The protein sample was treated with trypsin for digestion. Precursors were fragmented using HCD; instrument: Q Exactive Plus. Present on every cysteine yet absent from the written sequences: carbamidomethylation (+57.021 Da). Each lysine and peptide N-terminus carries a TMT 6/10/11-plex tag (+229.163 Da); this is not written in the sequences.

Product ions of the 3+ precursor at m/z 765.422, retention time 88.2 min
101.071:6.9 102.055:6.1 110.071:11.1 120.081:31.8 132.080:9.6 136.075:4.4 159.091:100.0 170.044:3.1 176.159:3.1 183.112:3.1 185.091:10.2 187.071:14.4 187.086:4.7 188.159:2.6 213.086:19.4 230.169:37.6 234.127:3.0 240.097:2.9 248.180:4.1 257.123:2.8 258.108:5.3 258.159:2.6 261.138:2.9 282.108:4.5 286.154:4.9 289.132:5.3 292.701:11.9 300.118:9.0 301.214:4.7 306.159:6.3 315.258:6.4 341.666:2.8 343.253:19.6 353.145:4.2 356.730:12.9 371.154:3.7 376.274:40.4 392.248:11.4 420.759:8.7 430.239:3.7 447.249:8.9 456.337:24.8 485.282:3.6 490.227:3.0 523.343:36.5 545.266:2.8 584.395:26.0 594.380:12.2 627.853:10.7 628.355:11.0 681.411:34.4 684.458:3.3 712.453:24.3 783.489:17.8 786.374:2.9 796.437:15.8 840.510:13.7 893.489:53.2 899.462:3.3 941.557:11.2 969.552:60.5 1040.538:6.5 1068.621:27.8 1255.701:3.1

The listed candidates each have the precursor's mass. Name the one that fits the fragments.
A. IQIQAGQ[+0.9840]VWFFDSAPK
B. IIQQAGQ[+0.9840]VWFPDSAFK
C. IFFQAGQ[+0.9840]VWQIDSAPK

The answer is B. How many b and y ions match? 10 for A, 15 for B and 2 for C.

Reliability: 99%
Ion assignments: 101.07 imm(Q) | 120.08 imm(F) | 159.09 imm(W) | 185.09 int(PD-CO) | 187.07 int(GQ[+0.9840]) | 213.09 int(PD) | 230.17 tag ion | 257.12 int(QQ) | 258.11 int(AGQ[+0.9840]) | 258.16 int(VW-CO) | 282.11 int(PDS-H2O) | 286.15 int(VW) | 300.12 int(PDS) | 315.26 a1 | 343.25 b1 | 371.15 int(PDSA) | 376.27 y1 | 447.25 y6^2+ | 456.34 b2 | 523.34 y2 | 584.40 b3 | 594.38 y3 | 681.41 y4 | 684.46 a4 | 712.45 b4 | 783.49 b5 | 796.44 y5 | 840.51 b6 | 893.49 y6 | 941.56 a7 | 969.55 b7 | 1068.62 b8